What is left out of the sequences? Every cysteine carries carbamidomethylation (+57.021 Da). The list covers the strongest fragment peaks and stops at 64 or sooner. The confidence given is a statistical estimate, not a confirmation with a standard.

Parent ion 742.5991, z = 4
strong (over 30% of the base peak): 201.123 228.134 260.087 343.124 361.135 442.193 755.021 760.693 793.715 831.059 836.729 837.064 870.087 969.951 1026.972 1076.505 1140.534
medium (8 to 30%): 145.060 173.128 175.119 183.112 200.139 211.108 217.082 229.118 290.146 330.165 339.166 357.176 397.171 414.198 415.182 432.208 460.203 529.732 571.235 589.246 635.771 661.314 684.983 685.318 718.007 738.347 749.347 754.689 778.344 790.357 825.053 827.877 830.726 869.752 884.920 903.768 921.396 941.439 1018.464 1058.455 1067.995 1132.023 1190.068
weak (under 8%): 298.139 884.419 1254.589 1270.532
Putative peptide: SGDTVEVQVNGNLVREPDHMELEEDR
Estimated confidence: 0.99
Modified residues: none
Calculated monoisotopic mass: 2966.3676 Da
Intensity explained: 84%
Bond coverage: 20 of 25
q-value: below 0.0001
From protein: Proton-coupled zinc antiporter SLC30A1 (SLC30A1, Q9Y6M5)
Matched peaks: 175.119 is y1; 290.146 is y2; 661.314 is y5; 790.357 is y6; 921.396 is y7; 1058.455 is y8; 529.732 is y8^2; 1270.532 is y10; 635.771 is y10^2; 778.344 is y12^2; 827.877 is y13^2; 884.419 is y14^2; 941.439 is y15^2; 969.951 is y16^2; 1026.972 is y17^2; 684.983 is y17^3; 1076.505 is y18^2; 718.007 is y18^3; 1140.534 is y19^2; 760.693 is y19^3; 1190.068 is y20^2; 793.715 is y20^3; 1254.589 is y21^2; 836.729 is y21^3; 869.752 is y22^3; 145.060 is b2; 260.087 is b3; 361.135 is b4; 460.203 is b5; 589.246 is b6; 1018.464 is y17-17^2; 1067.995 is y18-17^2; 1132.023 is y19-17^2; 343.124 is b4-18; 442.193 is b5-18; 571.235 is b6-18; 432.208 is a5; 738.347 is precursor-17^4; 173.128 is int. TV-28; 183.112 is int. TV-18; 200.139 is int. VQ-28; 201.123 is int. TV; 211.108 is int. VE-18; 217.082 is int. DT; 228.134 is int. VQ; 229.118 is int. VE; 330.165 is int. TVE; 339.166 is int. EVQ-18; 357.176 is int. EVQ; 685.318 is y17^3 M+1; 837.064 is y21^3 M+1; 870.087 is y22^3 M+1; 884.920 is y14^2 M+1

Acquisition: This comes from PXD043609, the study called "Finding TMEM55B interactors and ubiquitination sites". Species sampled: Homo sapiens. Sample conditions: strain: U2OS; material: cells; genotype: overexpression of TMEM55B-GFP; extract: GFP immunoprecipitation, gel bands. Enzymatic digestion was performed using trypsin. The fragmentation method was HCD, and the measurements were made on Orbitrap Fusion Lumos.